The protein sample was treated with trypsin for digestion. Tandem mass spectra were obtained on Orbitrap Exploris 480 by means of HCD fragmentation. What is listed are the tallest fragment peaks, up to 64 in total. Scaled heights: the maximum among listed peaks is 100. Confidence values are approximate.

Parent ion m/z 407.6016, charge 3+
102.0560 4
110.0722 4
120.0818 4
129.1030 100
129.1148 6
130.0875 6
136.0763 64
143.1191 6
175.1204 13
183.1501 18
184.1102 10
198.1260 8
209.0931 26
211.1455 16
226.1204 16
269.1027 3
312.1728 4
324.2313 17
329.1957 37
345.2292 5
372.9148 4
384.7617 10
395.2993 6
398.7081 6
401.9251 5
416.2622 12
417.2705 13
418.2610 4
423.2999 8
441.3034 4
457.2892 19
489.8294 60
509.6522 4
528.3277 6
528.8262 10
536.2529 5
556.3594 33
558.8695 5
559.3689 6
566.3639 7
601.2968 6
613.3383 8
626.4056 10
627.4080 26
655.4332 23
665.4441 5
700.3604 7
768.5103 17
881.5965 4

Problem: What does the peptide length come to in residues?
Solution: Length: 11 residues.

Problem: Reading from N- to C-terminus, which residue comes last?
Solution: It is arginine (R).

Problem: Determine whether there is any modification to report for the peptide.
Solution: No, nothing to report.

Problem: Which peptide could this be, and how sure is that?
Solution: NKPLLVVKPGR
Confidence in the match: secure

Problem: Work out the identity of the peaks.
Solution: 129.11 [immonium R], 175.12 [y1], 226.12 [b2-NH3], 312.17 [y3-NH3], 324.23 [int. PLL], 329.20 [y3], 384.76 [y7^2], 401.93 [parent-NH3^3], 423.30 [int. PLLV], 441.30 [y8^2], 457.29 [y4], 489.83 [y9^2], 556.36 [y5], 566.36 [b5], 655.43 [y6], 665.44 [b6], 768.51 [y7], 881.60 [y8]

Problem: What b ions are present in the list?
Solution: b5 and b6.

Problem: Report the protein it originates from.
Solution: GNAT family N-acetyltransferase (C3Y92_15155, A0A4P6HP76, Solidesulfovibrio carbinolicus), residues 236 to 246.

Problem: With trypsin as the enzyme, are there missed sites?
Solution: No, none.

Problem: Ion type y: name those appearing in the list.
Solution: y1, y3, y4, y5, y6, y7, y8 and y9.